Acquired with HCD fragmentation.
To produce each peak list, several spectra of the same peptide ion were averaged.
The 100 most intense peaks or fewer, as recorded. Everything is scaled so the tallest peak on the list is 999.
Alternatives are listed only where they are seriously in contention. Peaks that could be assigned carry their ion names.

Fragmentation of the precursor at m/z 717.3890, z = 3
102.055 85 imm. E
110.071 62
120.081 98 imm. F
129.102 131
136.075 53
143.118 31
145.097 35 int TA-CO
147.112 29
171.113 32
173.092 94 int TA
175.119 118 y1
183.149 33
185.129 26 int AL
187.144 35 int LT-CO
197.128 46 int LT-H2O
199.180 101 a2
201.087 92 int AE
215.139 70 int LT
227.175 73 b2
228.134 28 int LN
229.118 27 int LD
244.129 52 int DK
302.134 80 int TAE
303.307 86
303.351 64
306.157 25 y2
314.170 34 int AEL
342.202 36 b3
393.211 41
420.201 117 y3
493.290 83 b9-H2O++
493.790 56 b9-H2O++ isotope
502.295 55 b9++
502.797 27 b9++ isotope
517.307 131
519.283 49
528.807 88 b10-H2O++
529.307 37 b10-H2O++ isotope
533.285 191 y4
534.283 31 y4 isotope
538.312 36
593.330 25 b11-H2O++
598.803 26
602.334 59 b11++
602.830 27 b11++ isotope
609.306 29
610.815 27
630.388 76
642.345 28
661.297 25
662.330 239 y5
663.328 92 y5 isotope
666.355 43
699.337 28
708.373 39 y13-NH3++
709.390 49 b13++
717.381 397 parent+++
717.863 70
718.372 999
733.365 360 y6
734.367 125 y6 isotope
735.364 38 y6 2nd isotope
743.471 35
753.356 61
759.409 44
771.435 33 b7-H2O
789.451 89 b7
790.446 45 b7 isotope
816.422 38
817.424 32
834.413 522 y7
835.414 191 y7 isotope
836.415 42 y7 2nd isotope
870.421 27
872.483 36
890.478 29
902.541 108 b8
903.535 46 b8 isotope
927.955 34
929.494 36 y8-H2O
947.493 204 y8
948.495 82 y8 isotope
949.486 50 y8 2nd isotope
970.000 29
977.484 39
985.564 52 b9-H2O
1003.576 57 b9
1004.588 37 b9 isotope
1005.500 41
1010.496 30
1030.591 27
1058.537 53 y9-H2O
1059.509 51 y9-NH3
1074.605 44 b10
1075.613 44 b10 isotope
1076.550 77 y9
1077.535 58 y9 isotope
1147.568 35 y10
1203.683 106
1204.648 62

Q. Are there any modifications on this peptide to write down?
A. None to report.

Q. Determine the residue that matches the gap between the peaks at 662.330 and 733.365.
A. That is a gap of 71.035, so it matches alanine (A) (residue mass 71.037).

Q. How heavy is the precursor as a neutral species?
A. Result 2149.145 Da; calc: (m/z − 1.00728) × 3.

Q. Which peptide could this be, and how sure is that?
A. ILDKFTALTAELTAELNMR
Confidence: confident
Lower-ranked matches: -

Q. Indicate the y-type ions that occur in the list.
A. y1, y2, y3, y4, y5, y6, y7, y8, y9 and y10.

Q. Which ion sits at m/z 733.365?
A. m/z 733.365: y6, the last 6 residues (AELNMR), charge 1+.

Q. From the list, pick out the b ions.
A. b2, b3, b7, b8, b9, b10, b11 and b13.